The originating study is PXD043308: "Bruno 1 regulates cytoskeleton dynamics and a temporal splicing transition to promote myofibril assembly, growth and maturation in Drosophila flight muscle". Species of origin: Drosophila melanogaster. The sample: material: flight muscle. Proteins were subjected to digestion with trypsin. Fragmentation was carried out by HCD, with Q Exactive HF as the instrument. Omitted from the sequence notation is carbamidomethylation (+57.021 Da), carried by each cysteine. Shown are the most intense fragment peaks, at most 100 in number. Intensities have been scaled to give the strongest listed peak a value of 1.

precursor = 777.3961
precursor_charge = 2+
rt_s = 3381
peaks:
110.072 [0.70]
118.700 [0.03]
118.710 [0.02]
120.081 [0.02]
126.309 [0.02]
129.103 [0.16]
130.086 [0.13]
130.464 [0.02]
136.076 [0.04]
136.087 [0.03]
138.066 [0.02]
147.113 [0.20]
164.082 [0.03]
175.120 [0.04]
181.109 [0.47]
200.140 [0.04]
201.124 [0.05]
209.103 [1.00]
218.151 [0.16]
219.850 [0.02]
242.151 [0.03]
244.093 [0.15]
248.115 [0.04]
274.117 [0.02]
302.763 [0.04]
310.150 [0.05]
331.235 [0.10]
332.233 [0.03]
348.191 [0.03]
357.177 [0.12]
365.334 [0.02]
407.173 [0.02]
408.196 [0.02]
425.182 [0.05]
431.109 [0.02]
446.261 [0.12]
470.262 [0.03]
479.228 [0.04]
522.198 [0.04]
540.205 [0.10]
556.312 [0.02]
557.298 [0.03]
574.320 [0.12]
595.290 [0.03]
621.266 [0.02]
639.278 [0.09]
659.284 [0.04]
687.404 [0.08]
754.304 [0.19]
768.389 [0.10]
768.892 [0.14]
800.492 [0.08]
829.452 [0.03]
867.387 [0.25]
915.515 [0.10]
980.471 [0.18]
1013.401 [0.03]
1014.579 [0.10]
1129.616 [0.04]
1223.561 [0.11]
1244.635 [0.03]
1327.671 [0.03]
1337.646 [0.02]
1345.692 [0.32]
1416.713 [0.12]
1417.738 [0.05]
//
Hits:
1. HATDDVDLIQDLAK (high, 99%)
Modified residues: none
Theoretical neutral mass: 1552.7733 Da
Bonds covered: 13 of 13
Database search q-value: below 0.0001
Annotation: 147.113 (y1 +K); 218.151 (y2 +A); 331.235 (y3 +L); 446.261 (y4 +D); 574.320 (y5 +Q); 687.404 (y6 +I); 800.492 (y7 +L); 915.515 (y8 +D); 1014.579 (y9 +V); 1129.616 (y10 +D); 1244.635 (y11 +D); 1345.692 (y12 +T); 1416.713 (y13 +A); 209.103 (b2 +HA); 310.150 (b3 +T); 425.182 (b4 +D); 540.205 (b5 +D); 639.278 (b6 +V); 754.304 (b7 +D); 867.387 (b8 +L); 980.471 (b9 +I); 1223.561 (b11 +QD); 129.103 (y1-H2O); 130.086 (y1-NH3); 200.140 (y2-H2O); 201.124 (y2-NH3); 556.312 (y5-H2O); 557.298 (y5-NH3); 1327.671 (y12-H2O); 407.173 (b4-H2O); 522.198 (b5-H2O); 621.266 (b6-H2O); 181.109 (a2); 768.389 (p-H2O++); 768.892 (p-NH3++); 242.151 (int IQ); 244.093 (int QD); 357.177 (int IQD); 470.262 (int DLIQ); 110.072 (immonium H)